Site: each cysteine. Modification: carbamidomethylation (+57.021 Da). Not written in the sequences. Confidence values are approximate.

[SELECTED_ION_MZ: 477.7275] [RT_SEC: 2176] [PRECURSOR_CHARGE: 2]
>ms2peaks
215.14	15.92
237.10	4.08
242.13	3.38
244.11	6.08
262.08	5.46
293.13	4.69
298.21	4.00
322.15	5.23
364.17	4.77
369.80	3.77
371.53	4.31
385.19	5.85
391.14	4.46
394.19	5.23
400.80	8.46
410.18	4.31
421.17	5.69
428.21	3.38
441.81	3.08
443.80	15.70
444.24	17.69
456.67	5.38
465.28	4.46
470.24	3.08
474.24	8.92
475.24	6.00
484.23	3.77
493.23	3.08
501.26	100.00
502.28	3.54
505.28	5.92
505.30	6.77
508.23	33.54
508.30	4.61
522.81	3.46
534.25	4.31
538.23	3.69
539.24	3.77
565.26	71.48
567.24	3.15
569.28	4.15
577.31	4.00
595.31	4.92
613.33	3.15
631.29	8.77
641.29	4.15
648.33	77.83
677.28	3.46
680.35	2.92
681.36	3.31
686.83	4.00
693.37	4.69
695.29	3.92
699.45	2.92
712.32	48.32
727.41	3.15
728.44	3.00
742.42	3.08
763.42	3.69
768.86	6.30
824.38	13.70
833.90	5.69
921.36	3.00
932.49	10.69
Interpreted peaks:
m/z 322.15: y2 +M[Oxidation]R
m/z 508.23: y3 +W
m/z 565.26: y4 +G
m/z 712.32: y5 +F
m/z 444.24: y3-CH4SO
m/z 501.26: y4-CH4SO
m/z 648.33: y5-CH4SO
m/z 695.29: y5-NH3
m/z 215.14: a2
m/z 391.14: int GWM[Oxidation]
First choice: ELFGWM[Oxidation]R
Chance of being right: 98%
Chemical formula: C44H63N11O11S | Monoisotopic mass: 953.4429 Da | Error: -2.6 ppm | Bond coverage: 4 of 6 | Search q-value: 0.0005 | Species: Caulobacter vibrioides | Stretches of unproven order: E1-L2, M6-R7

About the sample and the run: The sample material stems from Caulobacter vibrioides NA1000. Digest: trypsin. Spectrometer: timsTOF Pro.